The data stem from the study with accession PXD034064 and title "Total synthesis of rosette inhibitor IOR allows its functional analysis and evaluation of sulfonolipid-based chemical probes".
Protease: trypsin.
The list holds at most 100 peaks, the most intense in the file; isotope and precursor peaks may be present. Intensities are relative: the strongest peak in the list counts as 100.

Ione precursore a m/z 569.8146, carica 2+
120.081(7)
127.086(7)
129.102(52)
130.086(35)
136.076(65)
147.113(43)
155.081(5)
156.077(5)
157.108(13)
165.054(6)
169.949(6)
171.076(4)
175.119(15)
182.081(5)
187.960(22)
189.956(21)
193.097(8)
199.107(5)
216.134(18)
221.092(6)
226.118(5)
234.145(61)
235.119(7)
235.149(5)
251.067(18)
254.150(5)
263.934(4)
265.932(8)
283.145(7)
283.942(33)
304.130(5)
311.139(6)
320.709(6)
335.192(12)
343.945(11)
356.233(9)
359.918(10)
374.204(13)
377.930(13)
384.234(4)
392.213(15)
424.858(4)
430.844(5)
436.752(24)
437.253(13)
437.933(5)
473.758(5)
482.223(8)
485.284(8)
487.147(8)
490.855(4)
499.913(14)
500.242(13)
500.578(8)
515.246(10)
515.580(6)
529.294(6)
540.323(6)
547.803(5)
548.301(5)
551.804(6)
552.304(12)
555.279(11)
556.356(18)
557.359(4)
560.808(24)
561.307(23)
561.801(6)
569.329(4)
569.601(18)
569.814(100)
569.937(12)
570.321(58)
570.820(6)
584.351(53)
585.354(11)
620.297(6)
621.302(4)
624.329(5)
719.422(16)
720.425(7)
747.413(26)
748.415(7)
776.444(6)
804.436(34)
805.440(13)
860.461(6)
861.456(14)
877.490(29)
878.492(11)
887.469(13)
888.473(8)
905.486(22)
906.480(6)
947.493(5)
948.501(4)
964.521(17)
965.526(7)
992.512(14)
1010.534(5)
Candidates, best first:
* RQVTVYGTSK, 99%
Formula: C49H83N15O16
Precursor error: +0.4 ppm
Explained intensity: 58%
Backbone bonds with an ion: 7 of 9
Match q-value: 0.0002
From protein: Ras2 (PTSG_04610, F2U7X6)
Organism: Salpingoeca rosetta
Residues whose order the peaks leave open: R1-V3
Annotation:
| m/z | ion |
|---|---|
| 129.102 | y1-H2O |
| 130.086 | y1-NH3 |
| 136.076 | Imm-Y |
| 147.113 | y1 |
| 193.097 | YG-CO internal |
| 216.134 | y2-H2O |
| 221.092 | YG internal |
| 234.145 | y2 |
| 235.149 | y2 M+1 |
| 335.192 | y3 |
| 374.204 | y4-H2O |
| 384.234 | b3 |
| 392.213 | y4 |
| 485.284 | b4 |
| 555.279 | y5 |
| 556.356 | a5 |
| 557.359 | a5 M+1 |
| 560.808 | prec-H2O²⁺ |
| 561.307 | prec-H2O²⁺ M+1 |
| 569.814 | prec²⁺ |
| 584.351 | b5 |
| 585.354 | b5 M+1 |
| 719.422 | a6 |
| 720.425 | a6 M+1 |
| 747.413 | b6 |
| 748.415 | b6 M+1 |
| 776.444 | a7 |
| 804.436 | b7 |
| 805.440 | b7 M+1 |
| 877.490 | a8 |
| 878.492 | a8 M+1 |
| 887.469 | b8-H2O |
| 888.473 | b8-H2O M+1 |
| 905.486 | b8 |
| 964.521 | a9 |
| 965.526 | a9 M+1 |
| 992.512 | b9 |